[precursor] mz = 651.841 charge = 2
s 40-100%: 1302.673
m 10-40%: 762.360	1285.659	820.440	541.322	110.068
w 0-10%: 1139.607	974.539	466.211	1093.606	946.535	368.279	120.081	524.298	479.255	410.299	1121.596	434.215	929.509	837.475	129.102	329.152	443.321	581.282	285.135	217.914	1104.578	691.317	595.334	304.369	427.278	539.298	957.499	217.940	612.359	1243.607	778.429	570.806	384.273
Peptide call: RLRDAPQHFY
Certainty: very strong
Modifications: none | Explained intensity: 75%
Marked peaks: immonium F (120.081), y2 (329.152), int. APQH (434.215), y3 (466.211), b8-NH3 2+ (479.255), b4-NH3 (524.298), b4 (541.322), b5-NH3 (595.334), b5 (612.359), y5 (691.317), y6 (762.360), b7-NH3 (820.440), b7 (837.475), a8 (946.535), b8-NH3 (957.499), b8 (974.539), a9 (1093.606), b9-NH3 (1104.578), b9 (1121.596), parent (1302.673)

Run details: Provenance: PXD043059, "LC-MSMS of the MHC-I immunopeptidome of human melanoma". Sample from Homo sapiens. The spectra come from peptides that were not subjected to protease digestion. Recorded on orbitrap.